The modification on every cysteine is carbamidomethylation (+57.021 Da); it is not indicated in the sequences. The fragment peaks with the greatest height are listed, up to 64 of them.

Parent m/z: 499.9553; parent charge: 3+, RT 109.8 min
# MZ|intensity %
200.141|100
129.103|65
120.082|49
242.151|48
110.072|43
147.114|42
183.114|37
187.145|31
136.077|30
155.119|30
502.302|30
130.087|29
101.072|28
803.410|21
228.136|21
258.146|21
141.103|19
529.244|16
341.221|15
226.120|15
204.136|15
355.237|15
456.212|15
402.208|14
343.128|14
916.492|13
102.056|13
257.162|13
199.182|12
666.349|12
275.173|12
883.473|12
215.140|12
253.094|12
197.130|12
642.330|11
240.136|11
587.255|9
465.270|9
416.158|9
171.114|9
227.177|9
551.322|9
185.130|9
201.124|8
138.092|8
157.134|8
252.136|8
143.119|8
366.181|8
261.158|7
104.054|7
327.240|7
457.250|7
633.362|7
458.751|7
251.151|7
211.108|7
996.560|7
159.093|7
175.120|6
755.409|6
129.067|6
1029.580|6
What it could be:
1. NLGALLLHDYIQK, probability 0.99
PTMs: none | Chemical formula: C69H112N18O19 | Calculated mass: 1496.8351 Da | Error: +6.0 ppm | Intensity explained: 54% | Backbone bonds with an ion: 8 of 12 | Observed mass: 1496.844 Da | Residues the ladder does not order: N1-L2, G3-L5, Y10-I11
Interpreted peaks:
  200.141 a(2)
  129.103 y(1)-H2O
  242.151 int(LGA)
  110.072 H immonium
  147.114 y(1)
  136.077 Y immonium
  130.087 y(1)-NH3
  101.072 Q immonium
  803.410 y(6)
  228.136 b(2)
  258.146 y(2)-NH3
  529.244 int(LHDY)
  355.237 int(LGAL)
  402.208 y(6)^2
  916.492 y(7)
  257.162 a(3)
  666.349 y(5)
  275.173 y(2)
  465.270 b(9)-H2O^2
  416.158 int(HDY)
  551.322 y(4)
  138.092 y(2)^2
  366.181 int(LHD)
  458.751 y(7)^2
  211.108 b(2)-NH3
  1029.580 y(8)

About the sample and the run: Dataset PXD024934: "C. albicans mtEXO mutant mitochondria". The sample is from Candida albicans. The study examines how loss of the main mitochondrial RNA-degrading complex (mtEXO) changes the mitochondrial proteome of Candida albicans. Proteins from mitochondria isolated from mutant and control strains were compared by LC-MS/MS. Sample details: material: isolated mitochondria; extract: FASP trypsin digest. Enzymatic digestion was performed using trypsin. Instrument and fragmentation method: LTQ Orbitrap Elite, HCD.